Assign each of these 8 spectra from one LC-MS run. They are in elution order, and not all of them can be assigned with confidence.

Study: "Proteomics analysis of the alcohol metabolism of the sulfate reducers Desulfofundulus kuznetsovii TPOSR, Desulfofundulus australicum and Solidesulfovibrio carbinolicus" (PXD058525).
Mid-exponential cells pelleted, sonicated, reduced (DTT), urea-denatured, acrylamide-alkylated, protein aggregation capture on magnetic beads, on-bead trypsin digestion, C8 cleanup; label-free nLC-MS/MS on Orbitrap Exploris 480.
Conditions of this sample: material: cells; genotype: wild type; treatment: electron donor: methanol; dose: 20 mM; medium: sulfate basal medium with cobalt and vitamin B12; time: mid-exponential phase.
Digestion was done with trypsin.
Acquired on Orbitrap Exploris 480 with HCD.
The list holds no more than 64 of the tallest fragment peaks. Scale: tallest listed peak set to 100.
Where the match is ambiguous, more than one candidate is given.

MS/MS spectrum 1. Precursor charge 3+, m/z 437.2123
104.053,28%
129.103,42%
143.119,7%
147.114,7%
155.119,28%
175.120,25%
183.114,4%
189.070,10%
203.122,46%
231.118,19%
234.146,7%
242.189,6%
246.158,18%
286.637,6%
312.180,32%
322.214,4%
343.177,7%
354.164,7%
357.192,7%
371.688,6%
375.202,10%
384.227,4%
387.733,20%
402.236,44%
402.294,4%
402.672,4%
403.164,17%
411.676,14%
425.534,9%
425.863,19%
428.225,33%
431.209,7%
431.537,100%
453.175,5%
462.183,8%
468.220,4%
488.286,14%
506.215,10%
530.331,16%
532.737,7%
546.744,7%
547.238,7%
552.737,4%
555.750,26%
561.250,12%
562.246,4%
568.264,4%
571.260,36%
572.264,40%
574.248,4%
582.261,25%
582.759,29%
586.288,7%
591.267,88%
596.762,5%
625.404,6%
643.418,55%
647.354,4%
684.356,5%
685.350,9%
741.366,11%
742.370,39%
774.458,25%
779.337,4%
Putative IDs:
1. KAVANGQDIEAR, carrying a calcium ion in place of two protons (+37.947 Da) at an undetermined site 0.90
Matched peaks:
104.053,28% <unassigned>
129.103,42% <unassigned>
143.119,7% <unassigned>
147.114,7% <unassigned>
155.119,28% <unassigned>
175.120,25% <y1>
183.114,4% <b2-NH3>
189.070,10% <unassigned>
203.122,46% <unassigned>
231.118,19% <unassigned>
234.146,7% <unassigned>
242.189,6% <unassigned>
246.158,18% <y2>
286.637,6% <unassigned>
312.180,32% <unassigned>
322.214,4% <unassigned>
343.177,7% <unassigned>
354.164,7% <unassigned>
357.192,7% <y3-H2O>
371.688,6% <unassigned>
375.202,10% <y3>
384.227,4% <unassigned>
387.733,20% <unassigned>
402.236,44% <unassigned>
402.294,4% <unassigned>
402.672,4% <b8-H2O^2>
403.164,17% <b8-NH3^2>
411.676,14% <b8^2>
425.534,9% <unassigned>
425.863,19% <unassigned>
428.225,33% <unassigned>
431.209,7% <p-H2O^3>
431.537,100% <p-NH3^3>
453.175,5% <unassigned>
462.183,8% <y8-NH3^2>
468.220,4% <b9^2>
488.286,14% <y4>
506.215,10% <y9^2>
530.331,16% <unassigned>
532.737,7% <b10^2>
546.744,7% <y10-H2O^2>
547.238,7% <y10-NH3^2>
552.737,4% <unassigned>
555.750,26% <y10^2>
561.250,12% <unassigned>
562.246,4% <unassigned>
568.264,4% <b11^2>
571.260,36% <unassigned>
572.264,40% <unassigned>
574.248,4% <unassigned>
582.261,25% <y11-H2O^2>
582.759,29% <y11-NH3^2>
586.288,7% <unassigned>
591.267,88% <y11^2>
596.762,5% <unassigned>
625.404,6% <unassigned>
643.418,55% <unassigned>
647.354,4% <unassigned>
684.356,5% <unassigned>
685.350,9% <unassigned>
741.366,11% <unassigned>
742.370,39% <unassigned>
774.458,25% <unassigned>
779.337,4% <unassigned>

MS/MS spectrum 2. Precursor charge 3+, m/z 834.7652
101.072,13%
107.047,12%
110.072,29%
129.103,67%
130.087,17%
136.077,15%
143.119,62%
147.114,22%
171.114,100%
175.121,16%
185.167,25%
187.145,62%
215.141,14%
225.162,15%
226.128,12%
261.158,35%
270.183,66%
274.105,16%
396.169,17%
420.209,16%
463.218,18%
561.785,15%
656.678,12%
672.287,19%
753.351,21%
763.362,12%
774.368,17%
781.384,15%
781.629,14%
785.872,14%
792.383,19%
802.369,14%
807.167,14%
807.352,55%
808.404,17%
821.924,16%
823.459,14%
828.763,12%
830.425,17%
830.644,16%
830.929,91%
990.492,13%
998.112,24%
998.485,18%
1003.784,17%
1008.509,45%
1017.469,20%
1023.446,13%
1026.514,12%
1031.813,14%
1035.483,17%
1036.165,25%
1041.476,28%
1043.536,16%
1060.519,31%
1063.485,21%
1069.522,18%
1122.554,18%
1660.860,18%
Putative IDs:
1. AVVIDDTGAPGVTIANP(+15.99)EAFKDASK 0.35
Matched peaks:
101.072,13% <unassigned>
107.047,12% <unassigned>
110.072,29% <unassigned>
129.103,67% <y1-H2O>
130.087,17% <y1-NH3>
136.077,15% <unassigned>
143.119,62% <a2>
147.114,22% <y1>
171.114,100% <b2>
175.121,16% <unassigned>
185.167,25% <unassigned>
187.145,62% <unassigned>
215.141,14% <unassigned>
225.162,15% <unassigned>
226.128,12% <unassigned>
261.158,35% <unassigned>
270.183,66% <b3>
274.105,16% <int(DTG)>
396.169,17% <unassigned>
420.209,16% <y4>
463.218,18% <unassigned>
561.785,15% <y10^2>
656.678,12% <unassigned>
672.287,19% <unassigned>
753.351,21% <unassigned>
763.362,12% <unassigned>
774.368,17% <unassigned>
781.384,15% <unassigned>
781.629,14% <unassigned>
785.872,14% <unassigned>
792.383,19% <unassigned>
802.369,14% <unassigned>
807.167,14% <unassigned>
807.352,55% <unassigned>
808.404,17% <unassigned>
821.924,16% <y16-H2O^2>
823.459,14% <unassigned>
828.763,12% <p-H2O^3>
830.425,17% <unassigned>
830.644,16% <unassigned>
830.929,91% <y16^2>
990.492,13% <y9-H2O>
998.112,24% <unassigned>
998.485,18% <unassigned>
1003.784,17% <unassigned>
1008.509,45% <y9>
1017.469,20% <unassigned>
1023.446,13% <unassigned>
1026.514,12% <unassigned>
1031.813,14% <unassigned>
1035.483,17% <unassigned>
1036.165,25% <unassigned>
1041.476,28% <unassigned>
1043.536,16% <unassigned>
1060.519,31% <y21^2>
1063.485,21% <unassigned>
1069.522,18% <unassigned>
1122.554,18% <y10>
1660.860,18% <y16>

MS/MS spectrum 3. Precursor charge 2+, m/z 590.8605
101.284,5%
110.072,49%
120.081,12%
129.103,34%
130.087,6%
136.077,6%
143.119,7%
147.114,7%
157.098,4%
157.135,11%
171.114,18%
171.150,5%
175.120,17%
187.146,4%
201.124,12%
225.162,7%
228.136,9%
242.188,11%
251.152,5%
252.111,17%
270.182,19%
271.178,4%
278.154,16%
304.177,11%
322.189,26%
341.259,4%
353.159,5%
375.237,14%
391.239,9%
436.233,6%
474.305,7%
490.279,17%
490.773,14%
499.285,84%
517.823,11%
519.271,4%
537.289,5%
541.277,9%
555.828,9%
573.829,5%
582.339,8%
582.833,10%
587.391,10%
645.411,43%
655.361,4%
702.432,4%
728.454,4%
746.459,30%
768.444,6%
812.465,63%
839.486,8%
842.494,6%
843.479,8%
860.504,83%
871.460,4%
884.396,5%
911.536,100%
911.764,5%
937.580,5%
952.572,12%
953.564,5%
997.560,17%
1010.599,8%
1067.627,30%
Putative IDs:
1. LGVVD(-18.01)GALVTVR 0.85
Matched intensity: 31%; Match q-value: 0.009
Matched peaks:
101.284,5% <unassigned>
110.072,49% <unassigned>
120.081,12% <unassigned>
129.103,34% <unassigned>
130.087,6% <unassigned>
136.077,6% <unassigned>
143.119,7% <a2>
147.114,7% <unassigned>
157.098,4% <unassigned>
157.135,11% <unassigned>
171.114,18% <b2>
171.150,5% <unassigned>
175.120,17% <y1>
187.146,4% <unassigned>
201.124,12% <unassigned>
225.162,7% <unassigned>
228.136,9% <unassigned>
242.188,11% <a3>
251.152,5% <unassigned>
252.111,17% <unassigned>
270.182,19% <b3>
271.178,4% <unassigned>
278.154,16% <unassigned>
304.177,11% <unassigned>
322.189,26% <unassigned>
341.259,4% <unassigned>
353.159,5% <unassigned>
375.237,14% <y3>
391.239,9% <unassigned>
436.233,6% <unassigned>
474.305,7% <y4>
490.279,17% <unassigned>
490.773,14% <unassigned>
499.285,84% <unassigned>
517.823,11% <unassigned>
519.271,4% <unassigned>
537.289,5% <unassigned>
541.277,9% <unassigned>
555.828,9% <unassigned>
573.829,5% <unassigned>
582.339,8% <p-NH3^2>
582.833,10% <unassigned>
587.391,10% <y5>
645.411,43% <unassigned>
655.361,4% <unassigned>
702.432,4% <unassigned>
728.454,4% <unassigned>
746.459,30% <unassigned>
768.444,6% <unassigned>
812.465,63% <y8>
839.486,8% <unassigned>
842.494,6% <unassigned>
843.479,8% <unassigned>
860.504,83% <unassigned>
871.460,4% <unassigned>
884.396,5% <unassigned>
911.536,100% <y9>
911.764,5% <unassigned>
937.580,5% <unassigned>
952.572,12% <unassigned>
953.564,5% <unassigned>
997.560,17% <unassigned>
1010.599,8% <y10>
1067.627,30% <y11>

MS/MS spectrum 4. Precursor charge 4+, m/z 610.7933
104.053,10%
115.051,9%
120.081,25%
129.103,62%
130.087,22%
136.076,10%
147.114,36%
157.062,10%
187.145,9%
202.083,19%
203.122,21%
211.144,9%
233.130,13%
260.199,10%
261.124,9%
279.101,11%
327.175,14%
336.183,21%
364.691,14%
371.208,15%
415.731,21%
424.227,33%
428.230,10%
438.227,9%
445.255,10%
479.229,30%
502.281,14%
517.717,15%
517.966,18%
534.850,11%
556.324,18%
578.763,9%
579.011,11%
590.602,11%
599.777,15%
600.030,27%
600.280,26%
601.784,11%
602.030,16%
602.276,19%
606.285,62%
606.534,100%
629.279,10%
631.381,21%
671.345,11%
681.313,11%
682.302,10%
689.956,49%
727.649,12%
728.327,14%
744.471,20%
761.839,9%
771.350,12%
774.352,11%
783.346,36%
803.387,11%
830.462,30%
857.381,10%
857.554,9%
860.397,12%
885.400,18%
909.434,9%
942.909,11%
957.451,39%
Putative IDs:
1. VRDGKDGFGFNAATGEYEDLIK, carrying a potassium ion in place of a proton (+37.956 Da) at an undetermined site 0.40
Matched peaks:
104.053,10% <unassigned>
115.051,9% <unassigned>
120.081,25% <imm(F)>
129.103,62% <y1-H2O>
130.087,22% <y1-NH3>
136.076,10% <imm(Y)>
147.114,36% <y1>
157.062,10% <unassigned>
187.145,9% <y3^2>
202.083,19% <unassigned>
203.122,21% <unassigned>
211.144,9% <unassigned>
233.130,13% <unassigned>
260.199,10% <y2>
261.124,9% <unassigned>
279.101,11% <unassigned>
327.175,14% <b6-H2O^2>
336.183,21% <b6^2>
364.691,14% <b7^2>
371.208,15% <b3>
415.731,21% <unassigned>
424.227,33% <unassigned>
428.230,10% <b4>
438.227,9% <b8^2>
445.255,10% <unassigned>
479.229,30% <unassigned>
502.281,14% <unassigned>
517.717,15% <unassigned>
517.966,18% <unassigned>
534.850,11% <unassigned>
556.324,18% <b5>
578.763,9% <unassigned>
579.011,11% <unassigned>
590.602,11% <unassigned>
599.777,15% <unassigned>
600.030,27% <unassigned>
600.280,26% <unassigned>
601.784,11% <unassigned>
602.030,16% <unassigned>
602.276,19% <unassigned>
606.285,62% <p-H2O^4>
606.534,100% <p-NH3^4>
629.279,10% <unassigned>
631.381,21% <unassigned>
671.345,11% <b6>
681.313,11% <y12^2>
682.302,10% <unassigned>
689.956,49% <b19^3>
727.649,12% <b20^3>
728.327,14% <unassigned>
744.471,20% <unassigned>
761.839,9% <unassigned>
771.350,12% <unassigned>
774.352,11% <y14-H2O^2>
783.346,36% <y14^2>
803.387,11% <b16-NH3^2>
830.462,30% <unassigned>
857.381,10% <unassigned>
857.554,9% <unassigned>
860.397,12% <unassigned>
885.400,18% <y16^2>
909.434,9% <unassigned>
942.909,11% <y17^2>
957.451,39% <unassigned>

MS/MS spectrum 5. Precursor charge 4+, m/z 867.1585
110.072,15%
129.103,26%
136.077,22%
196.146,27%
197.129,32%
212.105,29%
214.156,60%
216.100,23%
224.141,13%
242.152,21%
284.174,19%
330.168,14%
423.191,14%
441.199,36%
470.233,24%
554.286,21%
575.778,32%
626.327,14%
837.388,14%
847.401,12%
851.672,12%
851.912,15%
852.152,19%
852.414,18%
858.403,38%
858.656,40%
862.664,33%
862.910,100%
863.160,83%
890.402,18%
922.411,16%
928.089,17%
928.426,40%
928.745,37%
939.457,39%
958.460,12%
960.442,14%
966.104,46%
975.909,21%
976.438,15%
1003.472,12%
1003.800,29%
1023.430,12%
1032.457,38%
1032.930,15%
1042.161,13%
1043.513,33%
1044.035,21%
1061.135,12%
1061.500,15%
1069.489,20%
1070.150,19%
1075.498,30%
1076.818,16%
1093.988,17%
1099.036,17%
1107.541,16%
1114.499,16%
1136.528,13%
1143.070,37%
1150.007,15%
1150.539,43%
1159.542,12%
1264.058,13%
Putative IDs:
1. QITDLLDAAGMKYHVYDETIPNPTDENVHK + a calcium ion in place of two protons (+37.947 Da) (site open) 0.40
Matched peaks:
110.072,15% <imm(H)>
129.103,26% <y1-H2O>
136.077,22% <imm(Y)>
196.146,27% <unassigned>
197.129,32% <unassigned>
212.105,29% <unassigned>
214.156,60% <a2>
216.100,23% <unassigned>
224.141,13% <b2-H2O>
242.152,21% <b2>
284.174,19% <y2>
330.168,14% <int(ITD)>
423.191,14% <unassigned>
441.199,36% <b4-NH3>
470.233,24% <y8^2>
554.286,21% <b5-NH3>
575.778,32% <y10^2>
626.327,14% <y5>
837.388,14% <unassigned>
847.401,12% <unassigned>
851.672,12% <unassigned>
851.912,15% <unassigned>
852.152,19% <unassigned>
852.414,18% <unassigned>
858.403,38% <unassigned>
858.656,40% <unassigned>
862.664,33% <p-H2O^4>
862.910,100% <p-NH3^4>
863.160,83% <p-NH3^4 13C>
890.402,18% <unassigned>
922.411,16% <y8-NH3>
928.089,17% <y24^3>
928.426,40% <y24^3 13C>
928.745,37% <unassigned>
939.457,39% <y8>
958.460,12% <unassigned>
960.442,14% <unassigned>
966.104,46% <unassigned>
975.909,21% <unassigned>
976.438,15% <unassigned>
1003.472,12% <y26^3>
1003.800,29% <y26^3 13C>
1023.430,12% <y17^2>
1032.457,38% <unassigned>
1032.930,15% <unassigned>
1042.161,13% <unassigned>
1043.513,33% <unassigned>
1044.035,21% <unassigned>
1061.135,12% <unassigned>
1061.500,15% <b28^3>
1069.489,20% <unassigned>
1070.150,19% <unassigned>
1075.498,30% <y28^3>
1076.818,16% <unassigned>
1093.988,17% <unassigned>
1099.036,17% <unassigned>
1107.541,16% <unassigned>
1114.499,16% <unassigned>
1136.528,13% <unassigned>
1143.070,37% <unassigned>
1150.007,15% <b20-NH3^2>
1150.539,43% <y10>
1159.542,12% <unassigned>
1264.058,13% <b22^2>

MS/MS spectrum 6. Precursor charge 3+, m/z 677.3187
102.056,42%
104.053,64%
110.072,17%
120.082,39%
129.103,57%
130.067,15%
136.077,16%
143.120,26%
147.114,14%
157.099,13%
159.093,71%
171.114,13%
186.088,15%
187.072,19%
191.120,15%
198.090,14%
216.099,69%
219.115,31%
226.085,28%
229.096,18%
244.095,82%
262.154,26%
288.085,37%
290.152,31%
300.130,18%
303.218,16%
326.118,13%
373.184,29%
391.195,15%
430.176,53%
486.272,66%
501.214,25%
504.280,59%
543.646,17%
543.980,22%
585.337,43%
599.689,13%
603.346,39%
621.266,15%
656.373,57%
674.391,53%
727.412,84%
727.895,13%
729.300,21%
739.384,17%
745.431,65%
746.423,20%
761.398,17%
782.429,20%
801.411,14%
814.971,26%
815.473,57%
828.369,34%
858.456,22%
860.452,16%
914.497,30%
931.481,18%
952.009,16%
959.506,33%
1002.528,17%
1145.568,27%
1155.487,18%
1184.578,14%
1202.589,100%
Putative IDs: unidentified

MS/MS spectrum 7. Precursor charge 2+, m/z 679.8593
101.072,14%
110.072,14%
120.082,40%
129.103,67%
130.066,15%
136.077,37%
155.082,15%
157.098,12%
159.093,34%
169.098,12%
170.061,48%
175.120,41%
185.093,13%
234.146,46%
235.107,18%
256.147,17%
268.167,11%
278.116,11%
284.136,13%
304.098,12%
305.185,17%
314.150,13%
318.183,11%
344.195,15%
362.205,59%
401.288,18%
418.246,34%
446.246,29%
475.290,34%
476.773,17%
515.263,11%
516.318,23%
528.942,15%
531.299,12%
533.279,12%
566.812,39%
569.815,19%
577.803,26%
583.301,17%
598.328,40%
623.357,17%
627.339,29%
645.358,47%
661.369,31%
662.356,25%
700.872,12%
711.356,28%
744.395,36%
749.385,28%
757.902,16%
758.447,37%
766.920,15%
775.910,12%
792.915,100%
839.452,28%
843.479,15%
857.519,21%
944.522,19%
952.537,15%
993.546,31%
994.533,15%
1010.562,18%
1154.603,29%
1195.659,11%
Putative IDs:
1. YGGAH(+15.99)VIEDLLR 0.90
Matched intensity: 25%; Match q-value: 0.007
Matched peaks:
101.072,14% <unassigned>
110.072,14% <imm(H)>
120.082,40% <unassigned>
129.103,67% <unassigned>
130.066,15% <unassigned>
136.077,37% <imm(Y)>
155.082,15% <unassigned>
157.098,12% <unassigned>
159.093,34% <unassigned>
169.098,12% <unassigned>
170.061,48% <unassigned>
175.120,41% <y1>
185.093,13% <unassigned>
234.146,46% <unassigned>
235.107,18% <unassigned>
256.147,17% <unassigned>
268.167,11% <unassigned>
278.116,11% <b3>
284.136,13% <unassigned>
304.098,12% <unassigned>
305.185,17% <unassigned>
314.150,13% <unassigned>
318.183,11% <unassigned>
344.195,15% <unassigned>
362.205,59% <unassigned>
401.288,18% <y3>
418.246,34% <unassigned>
446.246,29% <unassigned>
475.290,34% <unassigned>
476.773,17% <unassigned>
515.263,11% <unassigned>
516.318,23% <y4>
528.942,15% <unassigned>
531.299,12% <unassigned>
533.279,12% <unassigned>
566.812,39% <unassigned>
569.815,19% <y10^2>
577.803,26% <unassigned>
583.301,17% <unassigned>
598.328,40% <y11^2>
623.357,17% <unassigned>
627.339,29% <y5-H2O>
645.358,47% <y5>
661.369,31% <unassigned>
662.356,25% <unassigned>
700.872,12% <unassigned>
711.356,28% <unassigned>
744.395,36% <unassigned>
749.385,28% <unassigned>
757.902,16% <unassigned>
758.447,37% <y6>
766.920,15% <unassigned>
775.910,12% <unassigned>
792.915,100% <unassigned>
839.452,28% <unassigned>
843.479,15% <unassigned>
857.519,21% <y7>
944.522,19% <unassigned>
952.537,15% <unassigned>
993.546,31% <y8-NH3>
994.533,15% <unassigned>
1010.562,18% <y8>
1154.603,29% <unassigned>
1195.659,11% <y11>

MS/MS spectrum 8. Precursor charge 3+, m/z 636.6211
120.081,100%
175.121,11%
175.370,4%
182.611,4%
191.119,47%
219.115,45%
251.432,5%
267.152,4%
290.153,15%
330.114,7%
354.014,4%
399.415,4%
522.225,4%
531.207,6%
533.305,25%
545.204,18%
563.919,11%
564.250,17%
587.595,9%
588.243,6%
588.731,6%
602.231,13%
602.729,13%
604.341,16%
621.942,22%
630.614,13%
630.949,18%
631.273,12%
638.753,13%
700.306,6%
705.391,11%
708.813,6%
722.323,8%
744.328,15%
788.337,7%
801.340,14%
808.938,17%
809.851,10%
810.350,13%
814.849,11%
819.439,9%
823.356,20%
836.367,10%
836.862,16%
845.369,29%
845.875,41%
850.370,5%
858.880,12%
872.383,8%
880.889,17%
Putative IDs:
1. FAAMAEIMGENTAGLSTR plus a potassium ion in place of a proton (+37.956 Da), site not determined 0.90
Matched peaks:
120.081,100% <imm(F)>
175.121,11% <y1>
175.370,4% <unassigned>
182.611,4% <unassigned>
191.119,47% <a2>
219.115,45% <b2>
251.432,5% <unassigned>
267.152,4% <y5^2>
290.153,15% <b3>
330.114,7% <unassigned>
354.014,4% <unassigned>
399.415,4% <unassigned>
522.225,4% <y10^2>
531.207,6% <unassigned>
533.305,25% <y5>
545.204,18% <unassigned>
563.919,11% <y16^3>
564.250,17% <y16^3 13C>
587.595,9% <y17^3>
588.243,6% <unassigned>
588.731,6% <unassigned>
602.231,13% <unassigned>
602.729,13% <unassigned>
604.341,16% <y6>
621.942,22% <unassigned>
630.614,13% <p-H2O^3>
630.949,18% <p-NH3^3>
631.273,12% <unassigned>
638.753,13% <unassigned>
700.306,6% <y13-NH3^2>
705.391,11% <y7>
708.813,6% <y13^2>
722.323,8% <unassigned>
744.328,15% <y14^2>
788.337,7% <unassigned>
801.340,14% <y15-NH3^2>
808.938,17% <unassigned>
809.851,10% <y15^2>
810.350,13% <y15^2 13C>
814.849,11% <unassigned>
819.439,9% <y8>
823.356,20% <unassigned>
836.367,10% <y16-H2O^2>
836.862,16% <y16-NH3^2>
845.369,29% <y16^2>
845.875,41% <y16^2 13C>
850.370,5% <unassigned>
858.880,12% <unassigned>
872.383,8% <y17-NH3^2>
880.889,17% <y17^2>